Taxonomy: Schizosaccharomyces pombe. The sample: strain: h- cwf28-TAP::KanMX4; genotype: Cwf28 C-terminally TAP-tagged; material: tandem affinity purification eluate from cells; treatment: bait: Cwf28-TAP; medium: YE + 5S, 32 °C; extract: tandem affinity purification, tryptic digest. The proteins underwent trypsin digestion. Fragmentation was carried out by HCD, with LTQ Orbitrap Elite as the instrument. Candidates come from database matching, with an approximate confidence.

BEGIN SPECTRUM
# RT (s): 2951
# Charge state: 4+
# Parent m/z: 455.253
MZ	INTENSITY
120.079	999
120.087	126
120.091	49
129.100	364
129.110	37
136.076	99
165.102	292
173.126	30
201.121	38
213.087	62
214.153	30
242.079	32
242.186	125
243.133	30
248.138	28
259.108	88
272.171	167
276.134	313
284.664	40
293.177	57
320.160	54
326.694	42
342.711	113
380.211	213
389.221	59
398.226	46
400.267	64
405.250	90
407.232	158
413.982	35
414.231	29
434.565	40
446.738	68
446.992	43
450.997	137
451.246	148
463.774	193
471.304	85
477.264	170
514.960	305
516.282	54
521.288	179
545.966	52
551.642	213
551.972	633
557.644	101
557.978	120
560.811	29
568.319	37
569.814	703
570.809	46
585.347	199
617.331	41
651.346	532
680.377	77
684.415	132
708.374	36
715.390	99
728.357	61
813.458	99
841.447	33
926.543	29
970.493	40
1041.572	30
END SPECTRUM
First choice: FQIKYPDIEVNAKPR (high)
Mods: none; Monoisotopic mass: 1816.9836 Da; Intensity explained: 73%; Bonds covered: 13 of 14; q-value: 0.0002; Taxon: Schizosaccharomyces pombe; Order taken from the database: P14-R15
Marked peaks:
| m/z | ion |
|---|---|
| 120.079 | Imm-F |
| 136.076 | Imm-Y |
| 213.087 | internal PD |
| 242.186 | internal IK |
| 243.133 | internal IE |
| 248.138 | a2 |
| 259.108 | b2-NH3 |
| 272.171 | y2 |
| 276.134 | b2 |
| 284.664 | y5-NH3²⁺ |
| 293.177 | y5²⁺ |
| 342.711 | y6²⁺ |
| 380.211 | y10³⁺ |
| 389.221 | b3 |
| 398.226 | y7-H2O²⁺ |
| 400.267 | y3 |
| 405.250 | internal IKY |
| 407.232 | y7²⁺ |
| 434.565 | y11³⁺ |
| 450.997 | precursor-NH3⁴⁺ |
| 451.246 | precursor-NH3⁴⁺ iso1 |
| 463.774 | y8²⁺ |
| 471.304 | y4 |
| 477.264 | y12³⁺ |
| 514.960 | y13³⁺ |
| 516.282 | b13³⁺ |
| 521.288 | y9²⁺ |
| 557.644 | y14³⁺ |
| 557.978 | y14³⁺ iso1 |
| 560.811 | y10-H2O²⁺ |
| 568.319 | y5-NH3 |
| 569.814 | y10²⁺ |
| 585.347 | y5 |
| 617.331 | b10²⁺ |
| 651.346 | y11²⁺ |
| 680.377 | b5 |
| 684.415 | y6 |
| 715.390 | y12²⁺ |
| 813.458 | y7 |
| 926.543 | y8 |
| 1041.572 | y9 |